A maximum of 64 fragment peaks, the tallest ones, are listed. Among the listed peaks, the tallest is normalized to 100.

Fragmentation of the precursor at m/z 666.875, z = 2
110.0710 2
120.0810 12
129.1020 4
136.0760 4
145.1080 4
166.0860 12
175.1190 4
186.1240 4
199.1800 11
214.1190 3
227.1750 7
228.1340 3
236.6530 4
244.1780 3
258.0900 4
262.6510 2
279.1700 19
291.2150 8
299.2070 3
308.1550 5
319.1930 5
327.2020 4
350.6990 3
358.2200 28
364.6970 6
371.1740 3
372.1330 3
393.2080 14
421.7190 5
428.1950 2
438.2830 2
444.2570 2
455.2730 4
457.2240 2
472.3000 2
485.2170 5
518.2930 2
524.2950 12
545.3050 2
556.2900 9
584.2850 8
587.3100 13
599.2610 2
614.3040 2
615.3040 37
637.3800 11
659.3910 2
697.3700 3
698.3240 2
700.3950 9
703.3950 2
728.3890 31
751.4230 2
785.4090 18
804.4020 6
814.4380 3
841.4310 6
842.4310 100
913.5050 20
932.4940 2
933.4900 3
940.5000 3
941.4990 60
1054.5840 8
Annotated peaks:
166.0860	y1 +F
279.1700	y2 +L
244.1780	b1 +[iTRAQ4plex]-V
358.2200	b2 +N
455.2730	b3 +P
615.3040	b4 +C[Carbamidomethyl]
728.3890	b5 +I
785.4090	b6 +G
842.4310	b7 +G
941.4990	b8 +V
1054.5840	b9 +I
587.3100	a4
700.3950	a5
814.4380	a7
913.5050	a8
199.1800	internal IL-CO
214.1190	internal GGV
227.1750	internal IL
228.1340	internal IGG
258.0900	internal PC[Carbamidomethyl]
327.2020	internal IGGV
371.1740	internal PC[Carbamidomethyl]I
372.1330	internal NPC[Carbamidomethyl]
428.1950	internal PC[Carbamidomethyl]IG
485.2170	internal NPC[Carbamidomethyl]I
584.2850	internal PC[Carbamidomethyl]IGGV
120.0810	Imm-F
145.1080	whole tag
First choice: [iTRAQ4plex]-VNPC[Carbamidomethyl]IGGVILF (confident)
Modifications: an iTRAQ 4-plex tag on the N-terminus and carbamidomethylation on C4 | Elemental formula: C59[13C]3H101N14[15N]O15S | Explained intensity: 74% | Cleavages seen: 10 of 10 | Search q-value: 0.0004 | Neutral mass: 1331.735 Da | Specificity: one end was not made by the enzyme | Residues the ladder does not order: none

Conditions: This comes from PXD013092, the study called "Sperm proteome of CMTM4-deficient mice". This one is from Mus musculus. Recorded for this sample: material: sperm; itraq mix: Cmtm4 knockout and wild type. Proteolysis: trypsin. These spectra were measured on Q Exactive.